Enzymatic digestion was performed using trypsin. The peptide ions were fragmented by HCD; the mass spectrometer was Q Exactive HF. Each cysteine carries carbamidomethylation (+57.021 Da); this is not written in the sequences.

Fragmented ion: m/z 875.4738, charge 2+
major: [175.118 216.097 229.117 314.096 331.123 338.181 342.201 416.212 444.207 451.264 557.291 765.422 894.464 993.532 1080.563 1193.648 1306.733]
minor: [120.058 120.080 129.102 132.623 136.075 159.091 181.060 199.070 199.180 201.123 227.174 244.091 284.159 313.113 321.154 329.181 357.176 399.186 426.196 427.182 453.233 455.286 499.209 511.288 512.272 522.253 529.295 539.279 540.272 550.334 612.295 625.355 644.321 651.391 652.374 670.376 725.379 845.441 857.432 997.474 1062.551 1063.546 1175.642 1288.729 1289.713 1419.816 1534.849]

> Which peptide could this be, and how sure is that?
{"SQDILLSVENTVIYR": "very high, 99%"}

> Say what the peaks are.
y1 175.118, y2 338.181, y3 451.264, y4 550.334, y6 765.422, y7 894.464, y8 993.532, y9 1080.563, y10 1193.648, y11 1306.733, y12 1419.816, y13 1534.849, b2 216.097, b3 331.123, b4 444.207, b5 557.291, b6 670.376, y2-NH3 321.154, y9-H2O 1062.551, y9-NH3 1063.546, y10-H2O 1175.642, y11-H2O 1288.729, y11-NH3 1289.713, b2-NH3 199.070, b3-H2O 313.113, b3-NH3 314.096, b4-H2O 426.196, b4-NH3 427.182, b5-H2O 539.279, a4 416.212, a5 529.295, internal IL-CO 199.180, internal LS 201.123, internal IL 227.174, internal DI 229.117, internal QD 244.091, internal DIL 342.201, internal QDI 357.176, internal DILL 455.286, Y immonium 136.075